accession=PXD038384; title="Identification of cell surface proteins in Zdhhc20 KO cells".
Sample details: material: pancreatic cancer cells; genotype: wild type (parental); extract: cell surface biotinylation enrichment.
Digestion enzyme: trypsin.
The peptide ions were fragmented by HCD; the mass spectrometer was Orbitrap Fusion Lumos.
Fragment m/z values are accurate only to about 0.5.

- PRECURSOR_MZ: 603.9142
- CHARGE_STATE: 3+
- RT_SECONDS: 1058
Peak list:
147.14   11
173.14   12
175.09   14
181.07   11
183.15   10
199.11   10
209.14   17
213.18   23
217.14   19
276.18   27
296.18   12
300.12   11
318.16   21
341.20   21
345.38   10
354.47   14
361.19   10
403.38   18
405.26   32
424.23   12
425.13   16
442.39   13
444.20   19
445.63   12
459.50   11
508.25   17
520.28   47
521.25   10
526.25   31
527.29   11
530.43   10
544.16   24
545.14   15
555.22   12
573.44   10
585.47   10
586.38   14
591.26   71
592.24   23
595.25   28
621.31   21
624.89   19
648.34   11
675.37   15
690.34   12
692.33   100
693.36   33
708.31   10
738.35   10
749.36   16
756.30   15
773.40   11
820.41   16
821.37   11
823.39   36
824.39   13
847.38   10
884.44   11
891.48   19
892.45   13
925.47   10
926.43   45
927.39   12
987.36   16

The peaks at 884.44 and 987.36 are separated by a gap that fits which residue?
The observed gap, 102.92, agrees with the residue mass of cysteine (C), 103.01.

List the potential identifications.
EPSETPDQCMTADETR 99%

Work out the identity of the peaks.
- y1, 175.09
- a2, 199.11
- b2-H2O, 209.14
- y2, 276.18
- b3-H2O or y5²⁺, 296.18
- y3, 405.26
- y4, 520.28
- y4 M+1, 521.25
- b5-H2O, 526.25
- b5-H2O M+1, 527.29
- b5, 544.16
- y10²⁺, 585.47
- y5, 591.26
- y5 M+1, 592.24
- y6, 692.33
- y6 M+1, 693.36
- b7-H2O, 738.35
- b7, 756.30
- y7, 823.39
- y7 M+1, 824.39
- b8, 884.44
- y8, 926.43
- y8 M+1, 927.39
- b9, 987.36

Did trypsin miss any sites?
None present.

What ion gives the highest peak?
What appears at m/z 692.33 is y6, namely the last 6 residues (TADETR), charge 1+.

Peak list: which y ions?
y1, y2, y3, y4, y5, y6, y7, y8 and y10.